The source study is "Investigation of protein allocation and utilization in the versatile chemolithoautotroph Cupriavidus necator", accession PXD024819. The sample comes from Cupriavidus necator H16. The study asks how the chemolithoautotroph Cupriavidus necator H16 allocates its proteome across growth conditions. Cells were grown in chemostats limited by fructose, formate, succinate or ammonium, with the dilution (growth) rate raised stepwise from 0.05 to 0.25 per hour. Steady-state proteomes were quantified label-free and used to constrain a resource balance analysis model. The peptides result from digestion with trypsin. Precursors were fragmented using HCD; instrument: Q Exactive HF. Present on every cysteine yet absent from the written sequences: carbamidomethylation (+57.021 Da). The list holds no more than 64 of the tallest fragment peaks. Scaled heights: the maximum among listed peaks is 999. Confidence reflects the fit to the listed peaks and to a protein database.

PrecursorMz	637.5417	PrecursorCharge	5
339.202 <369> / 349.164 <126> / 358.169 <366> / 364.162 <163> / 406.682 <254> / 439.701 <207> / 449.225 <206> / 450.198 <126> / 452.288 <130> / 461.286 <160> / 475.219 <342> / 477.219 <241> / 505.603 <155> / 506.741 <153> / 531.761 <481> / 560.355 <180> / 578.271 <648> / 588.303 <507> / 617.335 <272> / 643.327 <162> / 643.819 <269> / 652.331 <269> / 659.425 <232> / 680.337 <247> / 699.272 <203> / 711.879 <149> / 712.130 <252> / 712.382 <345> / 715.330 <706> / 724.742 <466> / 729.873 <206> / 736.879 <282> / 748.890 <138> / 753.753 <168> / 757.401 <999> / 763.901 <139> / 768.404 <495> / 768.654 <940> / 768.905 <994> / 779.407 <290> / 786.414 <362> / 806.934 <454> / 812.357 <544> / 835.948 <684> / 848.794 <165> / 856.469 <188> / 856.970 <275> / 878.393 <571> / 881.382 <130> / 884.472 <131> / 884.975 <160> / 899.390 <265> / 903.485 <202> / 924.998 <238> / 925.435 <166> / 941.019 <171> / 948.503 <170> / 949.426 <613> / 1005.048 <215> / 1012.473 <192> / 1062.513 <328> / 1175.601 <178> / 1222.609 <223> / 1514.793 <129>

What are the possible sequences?
LPEHYGDLSPILHVVPLQLLAYHTACAR (0.99)

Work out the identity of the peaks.
477.219 [y4]; 578.271 [y5]; 715.330 [y6]; 358.169 [y6++]; 878.393 [y7]; 439.701 [y7++]; 949.426 [y8]; 475.219 [y8++]; 1062.513 [y9]; 531.761 [y9++]; 1175.601 [y10]; 588.303 [y10++]; 652.331 [y11++]; 757.401 [y13++]; 806.934 [y14++]; 856.469 [y15++]; 924.998 [y16++]; 724.742 [y19+++]; 753.753 [y20+++]; 848.794 [y23+++]; 812.357 [b7]; 406.682 [b7++]; 925.435 [b8]; 1012.473 [b9]; 506.741 [b9++]; 1222.609 [b11]; 736.879 [b13++]; 786.414 [b14++]; 835.948 [b15++]; 884.472 [b16++]; 941.019 [b17++]; 1005.048 [b18++]; 643.327 [y11-H2O++]; 643.819 [y11-NH3++]; 748.890 [y13-NH3++]; 339.202 [int. PLQ]; 364.162 [int. PEH]; 452.288 [int. PLQL]; 461.286 [int. PILH]; 560.355 [int. PILHV]; 659.425 [int. PILHVV]; 699.272 [int. PEHYGD]; 856.970 [y15++ 13C]; 884.975 [b16++ 13C]

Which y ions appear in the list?
y4, y5, y6, y7, y8, y9, y10, y11, y13, y14, y15, y16, y19, y20 and y23.

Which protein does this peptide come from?
Glutamine--fructose-6-phosphate aminotransferase [isomerizing] (glmS, Q0KF06), residues 568 to 595.

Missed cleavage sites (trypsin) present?
None present.